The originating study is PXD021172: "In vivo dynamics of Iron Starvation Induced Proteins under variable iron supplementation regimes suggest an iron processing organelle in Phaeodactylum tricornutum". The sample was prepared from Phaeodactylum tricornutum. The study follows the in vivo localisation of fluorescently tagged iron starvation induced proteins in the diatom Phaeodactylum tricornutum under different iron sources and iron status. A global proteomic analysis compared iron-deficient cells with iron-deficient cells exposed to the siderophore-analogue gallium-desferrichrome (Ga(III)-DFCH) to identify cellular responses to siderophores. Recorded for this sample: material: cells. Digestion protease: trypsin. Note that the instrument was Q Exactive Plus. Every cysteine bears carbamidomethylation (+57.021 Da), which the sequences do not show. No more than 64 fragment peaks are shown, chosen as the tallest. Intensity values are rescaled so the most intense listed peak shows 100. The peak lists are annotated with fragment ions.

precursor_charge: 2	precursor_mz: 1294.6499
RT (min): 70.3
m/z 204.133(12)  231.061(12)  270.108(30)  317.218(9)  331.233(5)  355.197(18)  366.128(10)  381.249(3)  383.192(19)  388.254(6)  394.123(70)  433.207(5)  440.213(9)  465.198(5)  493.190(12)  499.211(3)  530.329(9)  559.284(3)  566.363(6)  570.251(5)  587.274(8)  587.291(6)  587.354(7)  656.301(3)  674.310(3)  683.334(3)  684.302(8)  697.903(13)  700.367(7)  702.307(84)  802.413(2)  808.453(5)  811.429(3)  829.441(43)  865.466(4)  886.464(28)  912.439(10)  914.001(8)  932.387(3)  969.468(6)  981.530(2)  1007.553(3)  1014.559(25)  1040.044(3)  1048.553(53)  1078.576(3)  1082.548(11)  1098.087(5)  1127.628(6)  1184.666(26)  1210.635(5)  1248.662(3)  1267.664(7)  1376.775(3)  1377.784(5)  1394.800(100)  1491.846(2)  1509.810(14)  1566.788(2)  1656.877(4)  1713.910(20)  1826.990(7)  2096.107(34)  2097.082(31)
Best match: no peptide assigned